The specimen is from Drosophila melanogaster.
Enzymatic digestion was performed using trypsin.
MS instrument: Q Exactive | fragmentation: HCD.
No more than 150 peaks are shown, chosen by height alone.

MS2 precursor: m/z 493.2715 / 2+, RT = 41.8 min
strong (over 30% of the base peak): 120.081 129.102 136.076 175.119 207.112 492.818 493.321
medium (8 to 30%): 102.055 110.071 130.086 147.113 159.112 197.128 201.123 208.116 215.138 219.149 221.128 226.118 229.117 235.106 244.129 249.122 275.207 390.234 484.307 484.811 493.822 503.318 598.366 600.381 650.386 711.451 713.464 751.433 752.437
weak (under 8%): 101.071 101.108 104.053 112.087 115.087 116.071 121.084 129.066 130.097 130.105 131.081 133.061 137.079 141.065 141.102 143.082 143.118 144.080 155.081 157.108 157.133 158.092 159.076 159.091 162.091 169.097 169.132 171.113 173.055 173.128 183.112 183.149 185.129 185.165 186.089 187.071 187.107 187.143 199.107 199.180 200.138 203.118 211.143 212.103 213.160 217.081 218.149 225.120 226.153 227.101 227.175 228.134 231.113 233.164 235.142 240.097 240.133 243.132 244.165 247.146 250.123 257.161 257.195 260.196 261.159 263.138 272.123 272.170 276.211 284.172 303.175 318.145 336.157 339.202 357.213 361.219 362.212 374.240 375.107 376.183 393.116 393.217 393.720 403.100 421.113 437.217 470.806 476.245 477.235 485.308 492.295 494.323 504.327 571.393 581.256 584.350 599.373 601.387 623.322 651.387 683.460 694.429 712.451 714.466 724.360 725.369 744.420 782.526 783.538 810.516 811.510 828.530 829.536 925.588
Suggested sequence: SFTFLDKK, probability 99%
Molecular formula: C47H72N10O13
Calculated mass: 984.5280 Da
Precursor mass error: +0.4 ppm
Intensity explained: 33%
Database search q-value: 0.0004
Protein match: Large ribosomal subunit protein eL24 (RpL24, Q9VJY6)
Residues: 28-35
Measured neutral mass: 984.528 Da
Assigned peaks: y1 = 147.11; y2 = 275.21; y3 = 390.23; y4 = 503.32; y5 = 650.39; y6 = 751.43; b2 = 235.11; b3 = 336.16; y1-H2O = 129.10; y1-NH3 = 130.09; y2-H2O = 257.20; y4-H2O = 485.31; b3-H2O = 318.15; a2 = 207.11; int LDK = 357.21; int FLD = 376.18; int TFLD = 477.24; imm. K = 101.11; imm. F = 120.08; imm. F 13C = 121.08; y1-H2O 13C = 130.11; a2 13C = 208.12; y2 13C = 276.21; y5 13C = 651.39; y6 13C = 752.44